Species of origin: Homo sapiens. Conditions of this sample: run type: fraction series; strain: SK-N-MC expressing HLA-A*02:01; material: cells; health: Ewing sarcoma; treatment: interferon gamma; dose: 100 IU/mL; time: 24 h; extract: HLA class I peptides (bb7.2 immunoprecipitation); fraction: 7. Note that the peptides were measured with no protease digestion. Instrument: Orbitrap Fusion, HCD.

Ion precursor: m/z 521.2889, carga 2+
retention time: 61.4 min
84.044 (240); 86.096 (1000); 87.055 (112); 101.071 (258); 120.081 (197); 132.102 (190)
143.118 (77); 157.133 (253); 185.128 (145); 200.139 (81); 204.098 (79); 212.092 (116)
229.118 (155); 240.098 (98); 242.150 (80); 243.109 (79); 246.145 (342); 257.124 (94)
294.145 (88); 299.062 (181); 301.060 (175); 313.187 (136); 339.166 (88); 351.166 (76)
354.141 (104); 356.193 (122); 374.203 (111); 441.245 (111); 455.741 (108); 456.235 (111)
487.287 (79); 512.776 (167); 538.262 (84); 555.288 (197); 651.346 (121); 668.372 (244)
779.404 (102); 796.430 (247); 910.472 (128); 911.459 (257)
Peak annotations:
- 132.102: y1 +L
- 246.145: y2 +N
- 374.203: y3 +Q
- 487.287: y4 +L
- 185.128: b2 +AL
- 313.187: b3 +Q
- 441.245: b4 +Q
- 555.288: b5 +N
- 668.372: b6 +L
- 796.430: b7 +Q
- 910.472: b8 +N
- 229.118: y2-NH3
- 356.193: y3-H2O
- 538.262: b5-NH3
- 651.346: b6-NH3
- 779.404: b7-NH3
- 157.133: a2
- 512.776: precursor-NH3++
- 242.150: int. LQ
- 243.109: int. QN
- 257.124: int. QQ
- 84.044: immonium Q-NH3
- 86.096: immonium L/I
- 87.055: immonium N
- 101.071: immonium Q
Potential peptides:
* ALQQNLQNL - near certain
Error: +1.7 ppm
Explained intensity: 72%
Precursor neutral mass: 1040.563 Da